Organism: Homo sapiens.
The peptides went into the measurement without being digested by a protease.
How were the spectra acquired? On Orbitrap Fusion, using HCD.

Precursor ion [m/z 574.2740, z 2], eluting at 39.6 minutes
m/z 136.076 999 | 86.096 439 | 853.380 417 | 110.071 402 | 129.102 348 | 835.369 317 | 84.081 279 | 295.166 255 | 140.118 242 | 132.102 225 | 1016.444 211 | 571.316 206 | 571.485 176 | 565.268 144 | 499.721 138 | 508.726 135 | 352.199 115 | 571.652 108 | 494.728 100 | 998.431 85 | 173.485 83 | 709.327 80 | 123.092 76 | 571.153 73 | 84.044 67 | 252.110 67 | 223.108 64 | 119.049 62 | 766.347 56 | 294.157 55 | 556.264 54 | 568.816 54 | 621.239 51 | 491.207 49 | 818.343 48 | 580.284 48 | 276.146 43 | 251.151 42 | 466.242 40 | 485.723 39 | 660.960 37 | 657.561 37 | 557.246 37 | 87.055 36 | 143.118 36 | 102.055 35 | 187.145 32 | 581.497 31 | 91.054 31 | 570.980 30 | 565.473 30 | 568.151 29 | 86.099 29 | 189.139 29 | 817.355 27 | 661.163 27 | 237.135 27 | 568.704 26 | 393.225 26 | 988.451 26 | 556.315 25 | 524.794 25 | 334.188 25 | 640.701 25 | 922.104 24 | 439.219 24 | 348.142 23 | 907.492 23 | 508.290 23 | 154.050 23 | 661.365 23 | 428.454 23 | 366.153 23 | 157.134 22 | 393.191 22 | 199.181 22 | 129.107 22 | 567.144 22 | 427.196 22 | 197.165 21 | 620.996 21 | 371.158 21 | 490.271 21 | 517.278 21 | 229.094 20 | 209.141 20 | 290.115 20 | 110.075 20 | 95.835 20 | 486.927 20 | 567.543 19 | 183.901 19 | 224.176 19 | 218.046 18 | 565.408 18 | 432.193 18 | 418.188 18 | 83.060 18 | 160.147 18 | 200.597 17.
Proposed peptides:
1) TLHNNEGSYL: very high, 99%
Theoretical neutral mass: 1146.5306 Da
Precursor mass error: +2.5 ppm
Matched intensity: 57%
Cleavages seen: 7 of 9
Source protein: Splicing factor 3A subunit 2 (SF3A2, Q15428)
Measured neutral mass: 1146.533 Da
Annotated peaks: 136.076 imm(Y), 86.096 imm(L/I), 853.380 b8, 110.071 imm(H), 835.369 b8-H2O, 295.166 y2, 132.102 y1, 1016.444 b9, 565.268 parent-H2O^2, 499.721 b9-H2O^2, 508.726 b9^2, 352.199 b3, 998.431 b9-H2O, 709.327 b6, 84.044 imm(E-H2O), 252.110 int. HN, 766.347 b7, 580.284 b5, 251.151 int. LH, 466.242 b4, 87.055 imm(N), 102.055 imm(E), 187.145 a2, 988.451 a9, 334.188 b3-H2O, 439.219 y4, 366.153 int. HNN, 427.196 b8^2, 229.094 int. NN, 418.188 b8-H2O^2